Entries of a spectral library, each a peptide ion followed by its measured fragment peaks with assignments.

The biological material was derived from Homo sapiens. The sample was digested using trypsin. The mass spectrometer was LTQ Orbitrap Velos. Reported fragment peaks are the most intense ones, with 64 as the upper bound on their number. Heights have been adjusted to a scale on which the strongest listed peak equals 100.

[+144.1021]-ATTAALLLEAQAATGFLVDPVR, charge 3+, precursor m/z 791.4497
113.060 : 6;
120.081 : 6 [imm F];
129.884 : 5;
155.080 : 3 [int(TA-H2O)];
163.119 : 9;
173.093 : 4 [int(TA)];
175.119 : 19 [y1];
183.077 : 6;
188.917 : 4;
200.103 : 13 [int(AQ)];
243.136 : 16 [int(LE)];
244.293 : 4;
252.268 : 4;
291.216 : 8;
299.878 : 4;
335.382 : 4;
337.201 : 6;
369.427 : 4;
371.241 : 70 [y3];
393.746 : 30;
402.246 : 4;
420.266 : 6;
429.089 : 59;
444.252 : 13;
444.514 : 22;
445.648 : 10;
450.288 : 28;
469.186 : 4;
472.289 : 5;
486.268 : 16 [y4];
487.264 : 4;
489.280 : 14 [b4];
514.810 : 23;
527.576 : 5;
560.317 : 58 [b5];
567.212 : 4;
570.864 : 4;
571.925 : 4;
578.325 : 5;
649.877 : 22;
673.401 : 100 [b6];
698.425 : 6 [y6];
778.432 : 6;
786.487 : 69 [b7];
845.490 : 9 [y7];
899.572 : 10 [b8];
902.507 : 23 [y8];
949.366 : 5;
1003.553 : 8 [y9];
1028.961 : 4;
1065.787 : 4;
1074.598 : 7 [y10];
1075.572 : 6;
1203.134 : 4;
1305.339 : 4;
1439.179 : 4;
1759.308 : 5;
1977.569 : 5
Confidence in the match: 99%

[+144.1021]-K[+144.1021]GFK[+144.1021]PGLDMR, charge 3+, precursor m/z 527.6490
110.071 : 9;
120.081 : 6 [imm F];
145.108 : 7 [intact tag];
163.119 : 24;
175.119 : 11 [y1];
198.107 : 4;
219.639 : 3;
224.103 : 3;
228.183 : 3;
232.601 : 4;
233.601 : 3;
255.176 : 7;
269.174 : 6;
289.134 : 5 [y2-NH3];
291.216 : 12;
296.088 : 3;
299.136 : 4;
306.160 : 100 [y2];
308.157 : 3;
328.710 : 12;
342.708 : 10;
348.238 : 3;
371.121 : 5;
371.219 : 6;
381.244 : 3;
383.194 : 5 [int(PGLD)];
395.239 : 3;
421.741 : 3;
425.933 : 4;
433.304 : 15;
435.740 : 5;
438.271 : 7;
444.251 : 7;
444.445 : 7;
445.740 : 3;
446.299 : 3;
446.800 : 3;
447.301 : 26 [b4^2+];
449.286 : 5;
470.251 : 6;
476.296 : 7;
491.772 : 17;
509.343 : 7;
518.190 : 4;
520.314 : 4;
524.339 : 6 [b6^2+];
537.340 : 10;
566.886 : 10;
580.882 : 7 [b7^2+];
589.390 : 4;
621.399 : 3 [b3];
637.392 : 7;
637.896 : 9;
638.394 : 67 [b8^2+];
656.414 : 3;
684.408 : 6;
688.346 : 19 [y6];
718.919 : 21;
741.430 : 4;
749.491 : 7;
859.483 : 3;
887.500 : 4;
1131.681 : 10;
1292.730 : 3
Confidence in the match: 99%

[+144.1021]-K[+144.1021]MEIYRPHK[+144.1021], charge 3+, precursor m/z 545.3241
110.071 : 27 [imm H];
136.076 : 8 [imm Y];
145.107 : 19;
145.116 : 7;
159.092 : 4;
163.118 : 75;
175.119 : 16;
207.124 : 5;
214.641 : 4 [y2^2+];
228.183 : 8;
235.119 : 9;
246.156 : 12;
263.167 : 14 [y3^2+];
291.216 : 66 [y1];
301.199 : 4;
325.202 : 5;
339.200 : 17 [b3^2+];
381.744 : 4;
388.268 : 15;
395.742 : 10 [b4^2+];
397.269 : 7;
402.247 : 5;
411.266 : 8;
417.305 : 4 [b1];
420.255 : 4;
420.765 : 7;
428.276 : 16 [y2];
444.225 : 7;
444.276 : 39;
444.482 : 25;
444.526 : 44;
449.288 : 4;
459.232 : 7;
479.291 : 24 [y6^2+];
497.291 : 7;
505.294 : 3;
525.328 : 47 [y3];
525.645 : 5;
534.312 : 9;
535.284 : 7;
538.981 : 4;
539.318 : 6 [parent-H2O^3+];
539.651 : 28 [parent-NH3^3+];
555.323 : 20 [b6^2+];
587.413 : 5;
609.336 : 21 [y8^2+];
612.855 : 4;
613.351 : 6;
658.381 : 9;
664.407 : 4 [y4-NH3];
672.380 : 12 [b8^2+];
677.390 : 19 [b3];
681.382 : 14;
698.360 : 5;
703.297 : 5;
736.921 : 8;
744.424 : 9;
744.934 : 10;
745.434 : 100;
790.476 : 11 [b4];
811.439 : 4;
844.495 : 5 [y5];
1217.666 : 6 [y8];
1345.748 : 8
Confidence in the match: 99%

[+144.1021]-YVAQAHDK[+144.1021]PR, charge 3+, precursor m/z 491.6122
110.072 : 27 [imm H];
145.108 : 18;
145.117 : 6;
163.119 : 91;
173.129 : 6;
175.120 : 24 [y1];
228.184 : 6;
235.145 : 16;
253.094 : 4 [int(HD)];
263.140 : 9;
272.173 : 15 [y2];
272.690 : 38 [y3^2+];
280.180 : 4 [a1];
291.216 : 100;
308.175 : 16 [b1];
330.204 : 4 [y4^2+];
370.259 : 10 [int(K[+144.1021]P)];
388.267 : 7;
390.286 : 8;
393.723 : 4;
398.733 : 16 [y5^2+];
400.268 : 6;
402.771 : 10;
407.243 : 11 [b2];
434.251 : 9 [y6^2+];
444.252 : 12;
444.511 : 7;
447.308 : 7;
455.276 : 5;
465.235 : 4 [b7^2+];
471.603 : 4;
473.324 : 5;
478.281 : 21 [b3];
485.937 : 9 [parent-NH3^3+];
489.275 : 4 [y7-H2O^2+];
489.768 : 7 [y7-NH3^2+];
493.256 : 10;
495.308 : 8;
498.281 : 4 [y7^2+];
516.287 : 4;
523.227 : 6;
525.288 : 4 [y8-NH3^2+];
533.800 : 21 [y8^2+];
544.371 : 43 [y3];
575.821 : 14;
578.347 : 4 [a4];
583.335 : 19 [y9^2+];
601.335 : 4 [b8^2+];
606.341 : 23 [b4];
608.338 : 4;
622.297 : 4;
655.371 : 5;
655.876 : 9;
656.369 : 14;
659.400 : 23 [y4];
664.866 : 33;
677.376 : 14 [b5];
733.437 : 5;
785.363 : 6;
796.458 : 17 [y5];
867.496 : 11 [y6];
929.466 : 5 [b7];
1066.594 : 4 [y8];
1167.631 : 7
Confidence in the match: 99%

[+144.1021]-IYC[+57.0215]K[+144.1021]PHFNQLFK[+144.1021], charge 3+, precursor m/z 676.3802
110.071 : 28 [imm H];
120.081 : 20 [imm F];
136.076 : 21 [imm Y];
145.109 : 100 [intact tag];
163.119 : 71;
175.119 : 11;
207.124 : 9 [int(PH-CO)];
228.183 : 23;
230.199 : 16 [a1];
235.119 : 15 [int(PH)];
258.194 : 21 [b1];
274.153 : 8;
291.215 : 70 [y1];
301.199 : 9;
322.188 : 12;
348.237 : 25;
370.256 : 7 [int(K[+144.1021]P)];
388.268 : 10;
405.193 : 20;
413.249 : 14;
421.256 : 6 [b2];
427.246 : 31 [b4^2+];
433.235 : 9 [int(C[+57.0215]K[+144.1021])];
438.283 : 82 [y2];
461.230 : 10;
463.263 : 11;
472.770 : 11;
490.281 : 17;
505.291 : 10;
518.276 : 42;
521.297 : 7;
530.304 : 82;
544.302 : 59 [b6^2+];
551.367 : 39 [y3];
568.302 : 6;
581.287 : 6 [b3];
587.831 : 9 [y8^2+];
596.297 : 15 [int(YC[+57.0215]K[+144.1021])];
603.840 : 32;
617.836 : 13 [b7^2+];
624.290 : 9 [int(PHFNQ)];
660.863 : 6;
661.420 : 9 [y4-H2O];
662.401 : 20 [y4-NH3];
670.706 : 27 [parent-NH3^3+];
679.428 : 13 [y4];
683.368 : 11;
709.382 : 21;
723.933 : 9 [y9^2+];
724.884 : 8;
738.888 : 26 [b9^2+];
762.481 : 7;
776.447 : 6 [y5-NH3];
793.470 : 35 [y5];
795.424 : 11 [b10^2+];
802.413 : 10;
803.946 : 12 [y10^2+];
804.441 : 16 [y10^2+ M+1];
853.486 : 13 [b4];
885.474 : 30 [y11^2+];
940.539 : 20 [y6];
942.016 : 28;
1077.596 : 7 [y7];
1174.649 : 30 [y8]
Confidence in the match: 99%